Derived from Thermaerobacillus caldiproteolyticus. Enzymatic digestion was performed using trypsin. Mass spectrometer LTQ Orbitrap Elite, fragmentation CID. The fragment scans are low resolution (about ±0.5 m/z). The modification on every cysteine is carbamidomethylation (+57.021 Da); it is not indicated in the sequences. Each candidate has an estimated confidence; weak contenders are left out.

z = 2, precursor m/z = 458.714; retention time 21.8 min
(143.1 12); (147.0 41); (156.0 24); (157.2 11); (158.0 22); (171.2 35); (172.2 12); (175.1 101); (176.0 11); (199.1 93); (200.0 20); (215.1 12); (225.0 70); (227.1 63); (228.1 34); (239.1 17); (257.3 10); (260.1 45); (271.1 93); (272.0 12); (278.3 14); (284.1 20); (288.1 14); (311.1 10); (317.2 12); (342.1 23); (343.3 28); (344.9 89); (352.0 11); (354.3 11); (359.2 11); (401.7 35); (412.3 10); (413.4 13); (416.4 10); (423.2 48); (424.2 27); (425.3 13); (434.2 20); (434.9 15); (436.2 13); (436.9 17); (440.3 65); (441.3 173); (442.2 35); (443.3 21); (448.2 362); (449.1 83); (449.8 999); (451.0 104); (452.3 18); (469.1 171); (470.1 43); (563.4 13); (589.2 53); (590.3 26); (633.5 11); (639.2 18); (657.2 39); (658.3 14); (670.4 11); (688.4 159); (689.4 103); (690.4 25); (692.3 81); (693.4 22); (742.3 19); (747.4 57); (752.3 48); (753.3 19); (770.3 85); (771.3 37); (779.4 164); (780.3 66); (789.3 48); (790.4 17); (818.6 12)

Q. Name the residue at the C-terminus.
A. K (lysine).

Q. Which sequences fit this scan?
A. HSEDMGIK 99%

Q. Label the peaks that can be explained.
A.
ion	m/z
parent-H2O^2	449.8
y4	448.2
b4	469.1
y7	779.4
b7	770.3
y4 iso1	449.1
y6	692.3
b2	225.0
y7 iso1	780.3
b7-H2O	752.3
y2	260.1
b4 iso1	470.1
y1	147.0
b6	657.2
b7 iso1	771.3
y6 iso1	693.4
b7-H2O iso1	753.3
b6 iso1	658.3